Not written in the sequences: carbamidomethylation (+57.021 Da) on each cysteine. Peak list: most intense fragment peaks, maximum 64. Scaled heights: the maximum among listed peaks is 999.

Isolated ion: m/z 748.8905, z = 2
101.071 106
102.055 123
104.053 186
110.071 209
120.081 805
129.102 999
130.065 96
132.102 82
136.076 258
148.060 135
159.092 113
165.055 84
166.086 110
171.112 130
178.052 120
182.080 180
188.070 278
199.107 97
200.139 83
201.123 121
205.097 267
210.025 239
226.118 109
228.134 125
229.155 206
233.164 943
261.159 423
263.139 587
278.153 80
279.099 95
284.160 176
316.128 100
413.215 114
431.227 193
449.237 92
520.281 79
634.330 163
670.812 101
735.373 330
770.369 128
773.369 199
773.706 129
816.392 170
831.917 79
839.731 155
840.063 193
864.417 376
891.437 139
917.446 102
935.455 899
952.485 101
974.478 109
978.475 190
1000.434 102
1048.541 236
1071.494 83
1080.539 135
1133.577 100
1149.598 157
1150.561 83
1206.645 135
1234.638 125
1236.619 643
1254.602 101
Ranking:
1. FISTLAETNRTPF 99%
Elemental formula: C68H105N17O21 | Error: -0.4 ppm | Intensity explained: 50% | From protein: NADH-ubiquinone oxidoreductase chain 1 (MT-ND1, P03886) | Protein positions: 186-198 | Protein's organism: Homo sapiens | Observed mass: 1495.766 Da | Order taken from the database: F1-I2, R10-T11
Labelled peaks:
m/z 166.086: y1
m/z 263.139: y2
m/z 520.281: y4
m/z 634.330: y5
m/z 735.373: y6
m/z 864.417: y7
m/z 935.455: y8
m/z 1048.541: y9
m/z 1149.598: y10
m/z 1236.619: y11
m/z 261.159: b2
m/z 449.237: b4
m/z 1234.638: b11
m/z 917.446: y8-H2O
m/z 431.227: b4-H2O
m/z 233.164: a2
m/z 1206.645: a11
m/z 171.112: int TP-CO
m/z 199.107: int TP
m/z 201.123: int IS
m/z 102.055: Imm-E
m/z 120.081: Imm-F

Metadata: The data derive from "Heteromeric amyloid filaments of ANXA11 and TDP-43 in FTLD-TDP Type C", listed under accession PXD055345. The biological source of the sample is Homo sapiens. Peptides were generated by digestion with chymotrypsin. Mass spectrometer: Q Exactive Plus. Fragmentation method: HCD.